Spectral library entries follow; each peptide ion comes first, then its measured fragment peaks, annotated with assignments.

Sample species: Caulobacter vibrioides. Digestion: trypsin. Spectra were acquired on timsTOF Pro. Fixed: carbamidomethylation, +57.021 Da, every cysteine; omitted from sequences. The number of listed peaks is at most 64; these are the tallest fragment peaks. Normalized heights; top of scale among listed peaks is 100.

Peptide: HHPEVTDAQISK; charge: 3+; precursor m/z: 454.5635
106.441:6;
251.106:5;
251.116:5 (b4^2+);
258.093:6;
258.099:5;
259.103:5;
275.120:29 (b2);
311.171:8;
338.659:7;
342.164:10 (b6-H2O^2+);
347.229:8 (y3);
358.608:5;
370.190:6;
370.209:5;
388.178:6;
400.179:11;
401.217:5;
412.253:5;
416.176:11 (TDAQ internal);
416.183:12;
428.211:5 (DAQI internal);
435.194:5 (b8-H2O^2+);
438.240:6;
448.564:5 (p-H2O^3+);
458.265:9 (y4-NH3);
475.285:15 (y4);
475.297:5;
485.232:5;
494.228:5;
498.261:7;
499.251:10;
501.221:90 (b4);
511.242:7;
523.707:5;
542.240:10 (PEVTD internal);
544.281:5 (y10^2+);
545.293:5;
546.327:35 (y5);
571.280:15;
572.287:20;
572.300:7;
582.269:16 (b5-H2O);
595.303:9;
595.320:13;
596.272:7;
600.287:37 (b5);
613.289:5;
644.325:9 (y6-NH3);
661.347:54 (y6);
661.359:19;
684.317:7;
692.357:14;
701.337:9 (b6);
709.362:20;
744.384:15 (y7-H2O);
762.394:100 (y7);
763.416:21;
773.388:7;
816.350:11;
816.365:13 (b7);
861.463:16 (y8);
887.395:5 (b8);
990.510:11 (y9);
997.450:7 (b9-H2O)
Assignment confidence: 0.99

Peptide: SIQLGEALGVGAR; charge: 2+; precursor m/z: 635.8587
214.155:17;
258.106:22 (GEA internal);
268.162:10;
297.117:20;
303.172:30 (y3);
329.177:42 (b3);
369.175:15;
383.228:10;
432.160:8;
442.264:8 (b4);
459.265:46 (y5);
464.209:25;
466.265:7;
481.233:9;
482.591:11;
483.227:10;
499.280:22 (b5);
500.277:10;
501.217:18;
526.789:37 (y11-H2O^2+);
527.299:21;
528.681:7;
535.796:25 (y11^2+);
540.304:13;
553.788:28;
572.334:12;
623.285:27;
626.850:25 (p-H2O^2+);
628.324:14 (b6);
643.383:93 (y7);
643.396:18;
669.365:7;
681.359:20 (b7-H2O);
722.408:7;
728.330:12;
755.418:9 (y8-NH3);
772.436:13 (y8);
773.432:28;
782.366:8;
807.879:12;
816.876:12;
819.628:9;
829.397:11;
829.422:37;
829.454:100 (y9);
829.464:44;
830.442:29;
869.460:10 (b9);
917.449:10;
928.468:33;
942.507:35;
942.526:53 (y10);
942.556:8;
943.537:62 (y10 isotope);
943.566:8;
943.762:7;
944.516:11;
999.510:11;
1000.591:9;
1053.563:14 (y11-NH3);
1053.582:7;
1070.576:26 (y11);
1070.619:17;
1071.595:35
Assignment confidence: 0.99

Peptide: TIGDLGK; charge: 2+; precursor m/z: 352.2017
192.044:2;
204.133:2 (y2);
260.840:2;
262.151:2;
280.173:1;
286.137:6 (IGD internal);
286.143:3;
304.207:1;
312.177:1;
315.160:1;
316.689:2;
317.199:2;
317.216:16 (y3);
317.227:5;
336.167:2;
337.197:1;
343.158:2 (GDLG internal);
344.198:1;
361.165:1;
362.198:1;
364.198:2;
366.243:2;
370.163:1;
372.234:1;
387.271:1;
393.219:2;
397.205:1;
399.236:2;
410.190:2;
410.234:2;
410.243:3;
414.224:2;
414.238:1 (y4-H2O);
425.223:1;
432.237:3;
432.246:5 (y4);
453.080:2;
454.248:1;
471.244:2;
471.253:5 (y5-H2O);
471.268:2;
472.317:2;
472.327:4;
489.247:5;
489.264:100 (y5);
498.300:5;
498.312:2;
502.263:2;
516.312:22;
516.332:3;
517.304:3;
535.295:12;
545.212:1;
557.294:1 (b6);
571.184:1;
585.351:1;
595.292:2;
601.368:1;
602.350:21 (y6);
603.340:4;
612.332:2;
615.373:2;
632.340:1;
641.297:1
Assignment confidence: 0.99

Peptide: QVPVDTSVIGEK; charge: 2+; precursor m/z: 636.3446
296.195:3 (VPV internal);
308.154:2;
333.177:2 (y3);
343.196:3;
406.249:2 (b4-H2O);
410.230:2;
413.711:2;
455.721:2;
482.218:2;
484.230:2;
497.265:2;
507.235:2;
513.772:2 (y10-H2O^2+);
523.266:4;
539.672:2;
545.335:7 (y5);
550.265:2;
550.727:3;
557.583:2;
563.275:2;
572.272:3;
597.299:2;
603.227:3;
613.781:2;
627.331:3;
627.343:11 (p-H2O^2+);
628.299:5;
684.259:2;
710.262:2;
712.390:2;
714.315:4;
717.341:3;
718.378:2;
721.326:6;
733.401:5 (y7);
751.400:2;
765.377:2;
766.285:2;
787.443:2;
829.338:10;
842.425:2;
848.408:3;
848.434:14 (y8);
849.465:5;
880.927:2;
898.452:4;
902.462:3;
906.338:2;
913.453:3;
928.404:7;
931.403:2;
947.509:4 (y9);
985.414:2;
985.436:6;
988.426:4;
1027.569:2;
1044.553:100 (y10);
1044.567:17;
1046.594:3;
1074.530:2;
1099.509:2;
1100.531:3;
1171.574:2;
1270.574:10
Assignment confidence: 0.99

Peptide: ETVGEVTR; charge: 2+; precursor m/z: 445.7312
259.144:1;
294.143:1;
331.185:1;
369.176:2 (b4-H2O);
375.235:14 (y3);
504.275:16 (y4);
518.276:2;
533.270:2;
543.287:7 (y5-H2O);
561.297:100 (y5);
660.344:2;
660.366:47 (y6);
761.402:2;
761.412:4 (y7);
761.437:1;
771.398:1;
775.396:1
Assignment confidence: 0.99